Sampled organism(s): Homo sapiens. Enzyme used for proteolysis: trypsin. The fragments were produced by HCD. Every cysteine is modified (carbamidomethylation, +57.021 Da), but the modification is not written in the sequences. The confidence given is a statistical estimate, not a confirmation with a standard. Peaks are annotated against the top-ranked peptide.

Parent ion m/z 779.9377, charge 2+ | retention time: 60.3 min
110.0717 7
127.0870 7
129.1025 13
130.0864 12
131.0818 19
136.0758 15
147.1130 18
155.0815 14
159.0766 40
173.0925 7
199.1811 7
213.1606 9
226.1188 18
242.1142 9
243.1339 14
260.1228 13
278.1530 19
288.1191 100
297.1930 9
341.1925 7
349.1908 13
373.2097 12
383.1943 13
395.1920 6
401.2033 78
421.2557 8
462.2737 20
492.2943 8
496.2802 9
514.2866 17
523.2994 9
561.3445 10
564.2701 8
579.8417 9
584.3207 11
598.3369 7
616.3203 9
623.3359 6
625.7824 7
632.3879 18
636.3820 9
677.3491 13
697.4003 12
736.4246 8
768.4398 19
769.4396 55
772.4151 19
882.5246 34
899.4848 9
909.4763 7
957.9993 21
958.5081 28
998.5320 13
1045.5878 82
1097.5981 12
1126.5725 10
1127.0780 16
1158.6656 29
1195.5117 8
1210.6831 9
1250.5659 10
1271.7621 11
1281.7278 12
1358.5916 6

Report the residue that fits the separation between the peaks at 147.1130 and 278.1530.
They sit 131.0400 apart, and that matches methionine (M) (residue mass 131.0405).

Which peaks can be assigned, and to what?
| m/z | ion |
|---|---|
| 147.1130 | y1 +K |
| 278.1530 | y2 +M |
| 349.1908 | y3 +A |
| 462.2737 | y4 +L |
| 561.3445 | y5 +V |
| 632.3879 | y6 +A |
| 769.4396 | y7 +H |
| 882.5246 | y8 +L |
| 1045.5878 | y9 +Y |
| 523.2994 | y9++ |
| 1158.6656 | y10 +I |
| 579.8417 | y10++ |
| 1271.7621 | y11 +L |
| 636.3820 | y11++ |
| 736.4246 | y13++ +AE |
| 159.0766 | b2 +SA |
| 288.1191 | b3 +E |
| 401.2033 | b4 +L |
| 514.2866 | b5 +I |
| 677.3491 | b6 +Y |
| 998.5320 | b9 +LHA |
| 1097.5981 | b10 +V |
| 1210.6831 | b11 +L |
| 1281.7278 | b12 +A |
| 129.1025 | y1-H2O |
| 130.0864 | y1-NH3 |
| 383.1943 | b4-H2O |
| 496.2802 | b5-H2O |
| 772.4151 | b7-H2O |
| 909.4763 | b8-H2O |
| 131.0818 | a2 |
| 260.1228 | a3 |
| 373.2097 | a4 |
| 213.1606 | internal VL |
| 243.1339 | internal EL |
| 421.2557 | internal LHAV |
| 110.0717 | imm. H |
| 136.0758 | imm. Y |

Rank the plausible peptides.
SAELIYLHAVLAMK [0.99]

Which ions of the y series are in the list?
y1, y2, y3, y4, y5, y6, y7, y8, y9, y10, y11 and y13.

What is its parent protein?
Tetratricopeptide repeat protein 21B (TTC21B, Q7Z4L5), residues 394 to 407.

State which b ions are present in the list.
b2, b3, b4, b5, b6, b9, b10, b11 and b12.